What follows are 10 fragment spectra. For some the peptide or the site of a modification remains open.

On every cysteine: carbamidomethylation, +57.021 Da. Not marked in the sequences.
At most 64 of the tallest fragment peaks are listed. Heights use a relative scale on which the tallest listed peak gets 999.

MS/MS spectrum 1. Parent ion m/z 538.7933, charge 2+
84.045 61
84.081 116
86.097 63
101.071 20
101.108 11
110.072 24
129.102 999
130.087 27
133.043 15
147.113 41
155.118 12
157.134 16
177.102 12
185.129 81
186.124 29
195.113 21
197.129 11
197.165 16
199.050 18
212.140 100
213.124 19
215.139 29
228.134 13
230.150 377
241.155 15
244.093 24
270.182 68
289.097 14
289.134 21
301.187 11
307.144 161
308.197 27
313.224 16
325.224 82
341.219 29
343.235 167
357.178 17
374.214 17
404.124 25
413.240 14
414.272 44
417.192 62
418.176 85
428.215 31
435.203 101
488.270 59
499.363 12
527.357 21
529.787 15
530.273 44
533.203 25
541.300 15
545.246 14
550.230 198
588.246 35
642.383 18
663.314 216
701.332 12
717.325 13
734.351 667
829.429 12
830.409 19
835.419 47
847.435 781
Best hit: TKIAIDQCK
Reliability: almost certain
Next best: none in contention
Modifications: only the fixed ones
Chemical formula: C45H81N13O15S
Matched intensity: 90%
Ions assigned: 84.045 -> imm(Q-NH3) | 84.081 -> imm(K-NH3) | 86.097 -> imm(L/I) | 101.071 -> imm(Q) | 101.108 -> imm(K) | 129.102 -> y1-H2O | 130.087 -> y1-NH3 | 133.043 -> imm(C(cam)) | 147.113 -> y1 | 157.134 -> int IA-CO | 185.129 -> int IA | 212.140 -> b2-H2O | 213.124 -> b2-NH3 | 230.150 -> b2 | 244.093 -> int DQ | 289.097 -> int QC | 289.134 -> y2-H2O | 307.144 -> y2 | 313.224 -> int KIA | 325.224 -> b3-H2O | 343.235 -> b3 | 357.178 -> int IDQ | 404.124 -> int DQC | 413.240 -> int IAID | 414.272 -> b4 | 417.192 -> y3-H2O | 418.176 -> y3-NH3 | 428.215 -> int AIDQ | 435.203 -> y3 | 488.270 -> y8²⁺ | 499.363 -> a5 | 527.357 -> b5 | 529.787 -> precursor-H2O²⁺ | 533.203 -> y4-NH3 | 550.230 -> y4 | 642.383 -> b6 | 663.314 -> y5 | 717.325 -> y6-NH3 | 734.351 -> y6 | 829.429 -> y7-H2O | 830.409 -> y7-NH3 | 847.435 -> y7

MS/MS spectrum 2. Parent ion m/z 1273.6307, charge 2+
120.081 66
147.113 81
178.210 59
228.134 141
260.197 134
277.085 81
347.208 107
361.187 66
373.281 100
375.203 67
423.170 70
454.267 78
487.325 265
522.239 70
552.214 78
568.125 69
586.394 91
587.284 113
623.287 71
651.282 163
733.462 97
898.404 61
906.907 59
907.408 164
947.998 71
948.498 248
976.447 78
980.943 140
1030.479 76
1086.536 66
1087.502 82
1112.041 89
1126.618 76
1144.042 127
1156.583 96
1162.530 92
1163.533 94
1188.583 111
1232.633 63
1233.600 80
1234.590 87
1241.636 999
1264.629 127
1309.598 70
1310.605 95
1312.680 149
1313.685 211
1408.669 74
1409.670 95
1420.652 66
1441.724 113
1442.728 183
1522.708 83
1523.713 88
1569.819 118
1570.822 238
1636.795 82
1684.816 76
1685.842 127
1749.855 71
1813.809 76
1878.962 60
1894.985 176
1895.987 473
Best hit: VAGFM[Oxidation]EPLDKEGETYEFVNLIK with an M+1 precursor
Reliability: almost certain
Next best: none in contention
Modifications: oxidation on M5
Chemical formula: C116H177N25O37S
Matched intensity: 55%
Ions assigned: 120.081 -> imm(F) | 147.113 -> y1 | 228.134 -> b3 | 260.197 -> y2 | 347.208 -> a4 | 361.187 -> int FVN | 373.281 -> y3 | 375.203 -> b4 | 423.170 -> int AGFM[Oxidation] | 454.267 -> int PLDK | 487.325 -> y4 | 522.239 -> b5 | 586.394 -> y5 | 587.284 -> b6-CH4SO | 623.287 -> a6 | 651.282 -> b6 | 733.462 -> y6 | 906.907 -> b16²⁺ | 907.408 -> b16²⁺ isotope | 947.998 -> y16²⁺ | 948.498 -> y16²⁺ isotope | 976.447 -> b9 | 1086.536 -> b10-H2O | 1126.618 -> y9 | 1264.629 -> precursor-NH3²⁺ | 1312.680 -> y11 | 1313.685 -> y11 isotope | 1441.724 -> y12 | 1442.728 -> y12 isotope | 1569.819 -> y13 | 1570.822 -> y13 isotope | 1894.985 -> y16 | 1895.987 -> y16 isotope

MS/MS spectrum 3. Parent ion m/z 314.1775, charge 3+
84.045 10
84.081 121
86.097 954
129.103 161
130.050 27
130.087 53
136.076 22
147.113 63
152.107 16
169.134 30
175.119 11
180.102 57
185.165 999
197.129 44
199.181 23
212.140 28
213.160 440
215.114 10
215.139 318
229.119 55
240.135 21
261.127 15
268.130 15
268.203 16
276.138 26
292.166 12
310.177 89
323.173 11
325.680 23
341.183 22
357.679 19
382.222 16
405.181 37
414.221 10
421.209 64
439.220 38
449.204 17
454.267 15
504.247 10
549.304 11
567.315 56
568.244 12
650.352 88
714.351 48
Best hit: IIM[Oxidation]KEYK
Reliability: almost certain
Next best: none in contention
Modifications: oxidation on M3
Chemical formula: C43H73N9O12S
Matched intensity: 47%
Ions assigned: 84.045 -> imm(E-H2O) | 84.081 -> imm(K-NH3) | 86.097 -> imm(L/I) | 129.103 -> y1-H2O | 130.087 -> y1-NH3 | 136.076 -> imm(Y) | 147.113 -> y1 | 199.181 -> a2 | 292.166 -> y2-H2O | 310.177 -> y2 | 325.680 -> y5-CH4SO²⁺ | 357.679 -> y5²⁺ | 382.222 -> y6-CH4SO²⁺ | 405.181 -> int M[Oxidation]KE | 414.221 -> y6²⁺ | 421.209 -> y3-H2O | 439.220 -> y3 | 549.304 -> y4-H2O | 567.315 -> y4 | 568.244 -> int M[Oxidation]KEY | 650.352 -> y5-CH4SO | 714.351 -> y5

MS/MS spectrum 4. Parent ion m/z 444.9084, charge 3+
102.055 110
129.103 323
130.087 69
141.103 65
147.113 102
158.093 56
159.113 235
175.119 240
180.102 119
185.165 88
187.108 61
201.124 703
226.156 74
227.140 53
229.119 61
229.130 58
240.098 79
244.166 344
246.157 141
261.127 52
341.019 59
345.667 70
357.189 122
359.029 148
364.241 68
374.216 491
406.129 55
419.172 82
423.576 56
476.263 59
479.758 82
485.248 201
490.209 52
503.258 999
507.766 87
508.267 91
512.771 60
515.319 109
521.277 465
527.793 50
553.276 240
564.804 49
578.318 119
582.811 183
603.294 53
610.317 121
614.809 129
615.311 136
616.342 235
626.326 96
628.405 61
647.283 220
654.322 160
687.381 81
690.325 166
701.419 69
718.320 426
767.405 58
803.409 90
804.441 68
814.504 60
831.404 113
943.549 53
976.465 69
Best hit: unidentified

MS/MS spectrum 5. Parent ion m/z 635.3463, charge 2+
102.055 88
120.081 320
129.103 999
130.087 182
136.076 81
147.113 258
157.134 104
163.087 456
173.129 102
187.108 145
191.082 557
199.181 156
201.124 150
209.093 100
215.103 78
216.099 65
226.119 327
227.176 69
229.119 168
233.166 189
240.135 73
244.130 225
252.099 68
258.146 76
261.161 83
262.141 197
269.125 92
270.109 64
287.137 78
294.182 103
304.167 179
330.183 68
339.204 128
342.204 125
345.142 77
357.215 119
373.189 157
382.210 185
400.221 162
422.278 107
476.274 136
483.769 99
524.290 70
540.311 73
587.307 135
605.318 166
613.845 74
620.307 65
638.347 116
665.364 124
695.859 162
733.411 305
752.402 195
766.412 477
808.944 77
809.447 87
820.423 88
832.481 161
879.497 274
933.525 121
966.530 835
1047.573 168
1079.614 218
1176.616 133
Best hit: [Acetyl]-FLSLTNEKFK with an M+1 precursor
Reliability: highly likely
Next best: none in contention
Modifications: acetylation on the N-terminus
Chemical formula: C60H93N13O17
Matched intensity: 37%
Ions assigned: 102.055 -> imm(E) | 120.081 -> imm(F) | 129.103 -> y1-H2O | 130.087 -> y1-NH3 | 147.113 -> y1 | 294.182 -> y2 | 345.142 -> int TNE | 422.278 -> y3 | 483.769 -> y8²⁺ | 540.311 -> y9²⁺ | 665.364 -> y5 | 766.412 -> y6 | 879.497 -> y7 | 966.530 -> y8 | 1079.614 -> y9

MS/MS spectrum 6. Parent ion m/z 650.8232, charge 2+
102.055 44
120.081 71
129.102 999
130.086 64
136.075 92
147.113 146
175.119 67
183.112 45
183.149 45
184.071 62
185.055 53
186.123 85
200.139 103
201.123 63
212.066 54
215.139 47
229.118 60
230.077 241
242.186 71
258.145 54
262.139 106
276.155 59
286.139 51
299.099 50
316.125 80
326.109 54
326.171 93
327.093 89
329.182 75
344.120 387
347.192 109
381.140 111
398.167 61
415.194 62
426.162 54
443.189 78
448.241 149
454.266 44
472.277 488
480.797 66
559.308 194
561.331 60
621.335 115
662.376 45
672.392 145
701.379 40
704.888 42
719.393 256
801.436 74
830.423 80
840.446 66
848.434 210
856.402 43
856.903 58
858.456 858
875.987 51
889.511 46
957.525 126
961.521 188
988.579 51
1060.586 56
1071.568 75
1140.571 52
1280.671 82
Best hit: NN[Deamidated]NVGELSPLDK
Reliability: about even
Next best: N[Deamidated]NNVGELSPLDK (about even)
The site of the modification is ambiguous.
Ions assigned (best match): 102.055 -> imm(E) | 129.102 -> y1-H2O | 130.086 -> y1-NH3 | 147.113 -> y1 | 183.112 -> int LS-H2O | 201.123 -> int LS | 212.066 -> b2-H2O | 229.118 -> int LD | 230.077 -> b2 | 262.139 -> y2 | 286.139 -> int VGE | 316.125 -> a3 | 326.109 -> b3-H2O | 326.171 -> int PLD | 327.093 -> b3-NH3 | 344.120 -> b3 | 415.194 -> a4 | 426.162 -> b4-NH3 | 443.189 -> b4 | 454.266 -> y4-H2O | 472.277 -> y4 | 559.308 -> y5 | 672.392 -> y6 | 801.436 -> y7 | 840.446 -> y8-H2O | 858.456 -> y8 | 957.525 -> y9 | 1071.568 -> y10

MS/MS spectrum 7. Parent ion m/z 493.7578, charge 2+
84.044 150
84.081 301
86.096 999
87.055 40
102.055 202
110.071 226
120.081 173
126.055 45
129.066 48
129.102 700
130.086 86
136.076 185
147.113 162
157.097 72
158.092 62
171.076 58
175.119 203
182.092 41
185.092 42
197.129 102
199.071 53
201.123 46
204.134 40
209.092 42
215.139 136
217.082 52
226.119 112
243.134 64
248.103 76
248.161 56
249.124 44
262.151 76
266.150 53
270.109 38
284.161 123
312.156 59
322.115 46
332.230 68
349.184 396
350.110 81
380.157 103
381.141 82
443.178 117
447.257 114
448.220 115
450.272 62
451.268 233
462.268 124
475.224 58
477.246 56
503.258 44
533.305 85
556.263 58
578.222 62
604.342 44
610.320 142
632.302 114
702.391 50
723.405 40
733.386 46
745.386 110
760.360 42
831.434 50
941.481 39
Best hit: [Acetyl]-AHEAALSSR with an M+3 precursor
Reliability: highly likely
Next best: none in contention
Modifications: acetylation on the N-terminus
Chemical formula: C40H66N14O15
Matched intensity: 36%
Ions assigned: 84.044 -> imm(E-H2O) | 86.096 -> imm(L/I) | 102.055 -> imm(E) | 110.071 -> imm(H) | 158.092 -> y1-NH3 | 175.119 -> y1 | 262.151 -> y2 | 349.184 -> y3 | 380.157 -> b3 | 462.268 -> y4 | 533.305 -> y5 | 604.342 -> y6 | 733.386 -> y7

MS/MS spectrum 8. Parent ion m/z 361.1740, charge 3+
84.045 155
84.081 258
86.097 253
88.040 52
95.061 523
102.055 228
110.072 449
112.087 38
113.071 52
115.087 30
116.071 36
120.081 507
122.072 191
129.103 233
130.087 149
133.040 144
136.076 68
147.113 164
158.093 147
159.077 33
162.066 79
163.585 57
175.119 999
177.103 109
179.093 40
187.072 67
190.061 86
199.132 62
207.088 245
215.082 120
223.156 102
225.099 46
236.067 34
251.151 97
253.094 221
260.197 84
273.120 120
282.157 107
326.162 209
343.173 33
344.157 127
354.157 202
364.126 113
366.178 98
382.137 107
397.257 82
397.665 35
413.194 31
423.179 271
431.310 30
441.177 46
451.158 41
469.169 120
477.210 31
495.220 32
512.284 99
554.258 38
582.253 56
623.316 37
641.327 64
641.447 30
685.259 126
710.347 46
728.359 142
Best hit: HEN[Deamidated]STISHR
Reliability: highly likely
Next best: none in contention
Modifications: deamidation on N3
Chemical formula: C43H68N16O17
Matched intensity: 32%
Ions assigned: 84.045 -> imm(E-H2O) | 86.097 -> imm(L/I) | 102.055 -> imm(E) | 110.072 -> imm(H) | 112.087 -> imm(R-NH3) | 158.093 -> y1-NH3 | 175.119 -> y1 | 364.126 -> b3-H2O | 382.137 -> b3 | 441.177 -> a4 | 451.158 -> b4-H2O | 469.169 -> b4 | 512.284 -> y4

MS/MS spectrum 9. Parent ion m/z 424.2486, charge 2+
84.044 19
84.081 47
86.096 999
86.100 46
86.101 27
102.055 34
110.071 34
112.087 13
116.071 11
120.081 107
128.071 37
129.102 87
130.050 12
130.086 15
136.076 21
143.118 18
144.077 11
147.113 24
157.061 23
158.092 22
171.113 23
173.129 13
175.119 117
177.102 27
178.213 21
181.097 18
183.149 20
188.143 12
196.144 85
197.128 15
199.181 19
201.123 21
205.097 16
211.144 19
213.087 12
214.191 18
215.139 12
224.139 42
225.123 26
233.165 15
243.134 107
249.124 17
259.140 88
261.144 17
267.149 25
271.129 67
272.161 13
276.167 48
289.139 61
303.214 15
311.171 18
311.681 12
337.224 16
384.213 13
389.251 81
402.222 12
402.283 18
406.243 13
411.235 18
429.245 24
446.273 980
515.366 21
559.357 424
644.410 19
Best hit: unknown

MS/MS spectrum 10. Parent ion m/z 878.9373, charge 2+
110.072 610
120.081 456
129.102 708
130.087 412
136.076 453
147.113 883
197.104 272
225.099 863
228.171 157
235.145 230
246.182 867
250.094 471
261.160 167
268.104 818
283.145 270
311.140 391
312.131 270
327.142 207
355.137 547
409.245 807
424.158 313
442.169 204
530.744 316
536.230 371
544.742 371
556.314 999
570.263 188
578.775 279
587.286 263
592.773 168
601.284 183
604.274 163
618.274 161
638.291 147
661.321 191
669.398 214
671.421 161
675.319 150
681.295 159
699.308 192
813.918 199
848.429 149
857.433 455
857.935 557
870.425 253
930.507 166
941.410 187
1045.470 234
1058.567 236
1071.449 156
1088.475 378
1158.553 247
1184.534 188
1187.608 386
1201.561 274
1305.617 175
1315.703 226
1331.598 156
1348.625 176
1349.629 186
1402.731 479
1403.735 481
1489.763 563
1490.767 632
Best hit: [Acetyl]-SHSSKEQNFIFYVK with an M+1 precursor
Reliability: almost certain
Next best: none in contention
Modifications: acetylation on the N-terminus
Chemical formula: C81H118N20O24
Matched intensity: 46%
Ions assigned: 110.072 -> imm(H) | 120.081 -> imm(F) | 129.102 -> y1-H2O | 130.087 -> y1-NH3 | 136.076 -> imm(Y) | 147.113 -> y1 | 228.171 -> y2-H2O | 246.182 -> y2 | 312.131 -> int HSS | 409.245 -> y3 | 556.314 -> y4 | 669.398 -> y5 | 813.918 -> y13²⁺ | 930.507 -> y7 | 1058.567 -> y8 | 1187.608 -> y9 | 1315.703 -> y10 | 1402.731 -> y11 | 1403.735 -> y11 isotope | 1489.763 -> y12 | 1490.767 -> y12 isotope

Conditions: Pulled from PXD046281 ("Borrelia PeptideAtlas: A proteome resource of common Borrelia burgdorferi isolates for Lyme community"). Source species: Borreliella burgdorferi. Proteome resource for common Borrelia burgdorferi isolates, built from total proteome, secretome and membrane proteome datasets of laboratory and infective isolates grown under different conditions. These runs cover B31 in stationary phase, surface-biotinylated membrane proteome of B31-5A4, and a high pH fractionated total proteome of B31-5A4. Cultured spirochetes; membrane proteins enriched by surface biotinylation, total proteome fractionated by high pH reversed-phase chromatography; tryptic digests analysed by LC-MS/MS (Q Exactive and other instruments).